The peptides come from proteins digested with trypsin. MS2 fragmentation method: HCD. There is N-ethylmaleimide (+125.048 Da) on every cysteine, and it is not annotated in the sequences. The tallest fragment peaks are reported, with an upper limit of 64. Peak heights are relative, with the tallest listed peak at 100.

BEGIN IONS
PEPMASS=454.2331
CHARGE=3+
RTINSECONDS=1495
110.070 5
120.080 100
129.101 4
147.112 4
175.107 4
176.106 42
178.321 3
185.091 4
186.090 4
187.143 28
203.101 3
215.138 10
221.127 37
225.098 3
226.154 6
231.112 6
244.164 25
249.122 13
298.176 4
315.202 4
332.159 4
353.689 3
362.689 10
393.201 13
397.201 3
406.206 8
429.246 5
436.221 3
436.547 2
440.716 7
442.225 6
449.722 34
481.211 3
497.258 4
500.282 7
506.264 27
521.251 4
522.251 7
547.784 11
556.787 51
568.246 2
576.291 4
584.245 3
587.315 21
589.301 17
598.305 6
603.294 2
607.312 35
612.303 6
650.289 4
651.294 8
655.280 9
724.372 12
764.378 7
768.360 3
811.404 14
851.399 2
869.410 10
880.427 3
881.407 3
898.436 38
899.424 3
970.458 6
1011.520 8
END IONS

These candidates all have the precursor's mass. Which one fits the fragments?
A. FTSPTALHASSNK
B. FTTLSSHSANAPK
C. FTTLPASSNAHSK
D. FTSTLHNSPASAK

The answer is B. Matching the b and y ions to the spectrum gives 5 for A, 17 for B, 8 for C and 6 for D.

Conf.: 0.99
Fragment ions: 147.112 [y1]; 244.164 [y2]; 315.202 [y3]; 429.246 [y4]; 500.282 [y5]; 587.315 [y6]; 724.372 [y7]; 362.689 [y7^2]; 811.404 [y8]; 406.206 [y8^2]; 898.436 [y9]; 449.722 [y9^2]; 1011.520 [y10]; 506.264 [y10^2]; 556.787 [y11^2]; 607.312 [y12^2]; 249.122 [b2]; 129.101 [y1-H2O]; 226.154 [y2-H2O]; 298.176 [y3-NH3]; 353.689 [y7-H2O^2]; 397.201 [y8-H2O^2]; 880.427 [y9-H2O]; 881.407 [y9-NH3]; 440.716 [y9-H2O^2]; 497.258 [y10-H2O^2]; 547.784 [y11-H2O^2]; 598.305 [y12-H2O^2]; 231.112 [b2-H2O]; 332.159 [b3-H2O]; 221.127 [a2]; 175.107 [internal TT-CO]; 185.091 [internal TT-H2O]; 187.143 [internal TL-CO]; 203.101 [internal TT]; 215.138 [internal TL]; 225.098 [internal SH]; 110.070 [imm(H)]; 120.080 [imm(F)]